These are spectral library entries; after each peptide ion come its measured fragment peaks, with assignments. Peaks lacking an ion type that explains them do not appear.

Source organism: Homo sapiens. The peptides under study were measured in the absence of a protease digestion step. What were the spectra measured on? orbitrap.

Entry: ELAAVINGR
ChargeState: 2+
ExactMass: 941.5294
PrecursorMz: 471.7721
ProductMz|rel. int.|ion
72.082|280|V immonium
84.045|82|E-18 immonium
86.097|315|L/I immonium
87.056|36|N immonium
102.055|83|a1
115.087|53|int(AA-28)
143.082|73|int(AA)
157.134|20|int(LA-28)
175.120|137|y1
185.129|31|int(LA)
185.165|67|int(VI-28)
213.160|49|int(VI)
215.139|730|a2
225.123|108|b2-18
232.139|49|y2
242.149|71|int(AAV)
243.133|252|b2
279.671|37|y5^2
296.161|368|b3-18
314.172|100|b3
329.155|64|y3-17
346.184|240|y3
367.198|238|b4-18
385.205|26|b4
442.239|27|y4-17
459.267|999|y4
466.264|24|b5-18
558.336|716|y5
629.373|577|y6
700.409|954|y7
//
Confidence in the match: 0.99

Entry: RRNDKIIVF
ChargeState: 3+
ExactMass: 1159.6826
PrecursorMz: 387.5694
ProductMz|rel. int.|ion
84.082|61|K-17 immonium
86.097|173|L/I immonium
120.081|236|F immonium
166.087|210|y1
265.156|23|y2
392.234|107|b6^2
525.258|10|b4-17
542.281|222|b4
670.378|114|b5
765.452|117|b6-18
783.459|13|b6
868.550|602|a7
896.546|350|b7
967.619|999|a8
978.586|16|b8-17
995.613|245|b8
//
Confidence in the match: 0.99

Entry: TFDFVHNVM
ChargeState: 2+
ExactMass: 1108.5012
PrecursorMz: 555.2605
ProductMz|rel. int.|ion
87.056|14|N immonium
104.054|37|M immonium
110.072|203|H immonium
120.081|242|F immonium
150.059|83|y1
221.129|999|a2
249.124|147|b2
351.179|72|int(VHN)
364.152|63|b3
450.244|12|int(VHNV)
483.207|46|y4-17
498.244|30|int(FVHN)
499.234|94|int(DFVH)
500.230|150|y4
729.334|16|b6-18
746.368|10|y6
747.357|11|b6
844.365|36|b7-17
861.388|150|b7
//
Confidence in the match: 0.99

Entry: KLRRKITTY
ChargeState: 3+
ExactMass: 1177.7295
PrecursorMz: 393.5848
ProductMz|rel. int.|ion
84.082|237|K-17 immonium
136.076|675|Y immonium
182.082|548|y1
265.119|13|y2-18
283.130|41|y2
333.229|33|b5-17^2
341.746|37|b5^2
387.911|55|p-17^3
398.285|31|b3
525.822|16|y8^2
778.547|39|b6-17
878.607|212|b7-18
896.618|78|b7
969.667|808|a8
979.653|999|b8-18
997.664|465|b8
1178.741|316|p
//
Confidence in the match: 0.99

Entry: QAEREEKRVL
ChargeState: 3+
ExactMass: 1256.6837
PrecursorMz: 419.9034
ProductMz|rel. int.|ion
101.070|101|a1
102.056|219|E immonium
132.102|79|y1
183.077|117|b2-17
322.710|105|y5^2
387.272|160|y3
414.230|874|p-17^3
468.221|185|b4-17
515.368|293|y4
597.264|303|b5-17
626.400|322|y5-18
726.304|120|b6-17
929.555|438|y7
1010.504|238|b8-17
1040.587|266|y8-18
1058.597|642|y8
1129.635|999|y9
//
Confidence in the match: 0.99

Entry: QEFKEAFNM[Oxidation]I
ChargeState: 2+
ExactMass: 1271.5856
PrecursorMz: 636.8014
ProductMz|rel. int.|ion
101.072|180|a1
120.081|999|F immonium
132.102|224|y1
215.140|320|y2-64
230.114|258|a2
240.098|243|b2-18
241.082|150|b2-17
258.109|279|b2
279.138|564|y2
329.182|92|y3-64
333.156|85|int(AFN)
387.161|113|b3-18
393.181|164|y3
405.173|112|b3
476.253|175|y4-64
488.731|99|b8-18^2
489.224|201|b8-17^2
562.247|106|b9-18^2
604.801|67|p-64^2
605.297|99|p-64^2+i
644.304|74|b5-18
645.293|257|b5-17
676.328|70|y6-64
715.346|135|b6-18
716.329|398|b6-17
733.348|96|b6
862.414|149|b7-18
863.398|314|b7-17
880.424|146|b7
951.488|152|y8-64
976.458|165|b8-18
977.440|340|b8-17
994.456|73|b8
1015.489|205|y8
1124.481|406|b9-17
1141.495|151|b9
//
Confidence in the match: 0.99